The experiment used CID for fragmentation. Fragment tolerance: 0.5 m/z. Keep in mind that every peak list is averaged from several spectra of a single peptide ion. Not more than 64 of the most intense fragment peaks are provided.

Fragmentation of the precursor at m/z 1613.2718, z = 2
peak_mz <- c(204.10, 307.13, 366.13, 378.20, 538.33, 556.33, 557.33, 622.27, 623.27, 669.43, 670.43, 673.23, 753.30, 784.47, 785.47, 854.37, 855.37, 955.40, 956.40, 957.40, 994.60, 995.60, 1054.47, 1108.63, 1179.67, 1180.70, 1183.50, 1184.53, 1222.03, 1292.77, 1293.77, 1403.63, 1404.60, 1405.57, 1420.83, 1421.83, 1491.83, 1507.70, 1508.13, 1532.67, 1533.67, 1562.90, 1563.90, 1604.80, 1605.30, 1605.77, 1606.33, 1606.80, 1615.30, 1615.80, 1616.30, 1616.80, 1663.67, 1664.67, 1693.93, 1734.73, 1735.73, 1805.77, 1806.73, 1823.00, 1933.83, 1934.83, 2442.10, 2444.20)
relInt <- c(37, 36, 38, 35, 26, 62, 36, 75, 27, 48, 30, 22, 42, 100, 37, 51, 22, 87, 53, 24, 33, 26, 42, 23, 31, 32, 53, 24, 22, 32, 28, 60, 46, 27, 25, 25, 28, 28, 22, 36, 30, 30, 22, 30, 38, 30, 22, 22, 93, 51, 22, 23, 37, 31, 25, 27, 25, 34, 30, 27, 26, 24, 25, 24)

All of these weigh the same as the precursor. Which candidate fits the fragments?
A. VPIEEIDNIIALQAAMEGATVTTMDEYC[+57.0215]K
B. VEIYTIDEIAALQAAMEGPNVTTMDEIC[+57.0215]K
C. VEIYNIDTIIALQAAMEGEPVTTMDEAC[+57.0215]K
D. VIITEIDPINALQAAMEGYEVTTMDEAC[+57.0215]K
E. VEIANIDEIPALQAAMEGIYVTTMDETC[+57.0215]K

Result: D, VIITEIDPINALQAAMEGYEVTTMDEAC[+57.0215]K. Counting the matched b and y ions gives 2 for A, 2 for B, 8 for C, 28 for D and 3 for E.

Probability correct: 0.99
What each peak is: 784.47 -> b7, 955.40 -> y8, 622.27 -> y5, 556.33 -> b5, 1403.63 -> y12, 1183.50 -> y10, 956.40 -> y8 isotope, 854.37 -> y7, 669.43 -> b6, 1404.60 -> y12 isotope, 1054.47 -> y9, 753.30 -> y6, 1663.67 -> y14, 785.47 -> b7 isotope, 307.13 -> y2, 1532.67 -> y13, 378.20 -> y3, 1805.77 -> y16, 994.60 -> b9, 1292.77 -> b12, 1179.67 -> b11, 1664.67 -> y14 isotope, 1806.73 -> y16 isotope, 1562.90 -> b15, 1533.67 -> y13 isotope, 1491.83 -> b14, 1293.77 -> b12 isotope, 623.27 -> y5 isotope, 1734.73 -> y15, 1823.00 -> b17, 1933.83 -> y17, 995.60 -> b9 isotope, 538.33 -> b5-H2O, 1421.83 -> b13 isotope, 1693.93 -> b16, 1735.73 -> y15 isotope, 2442.10 -> y22, 1420.83 -> b13, 1934.83 -> y17 isotope, 1184.53 -> y10 isotope, 1108.63 -> b10, 855.37 -> y7 isotope, 1222.03 -> y22 2+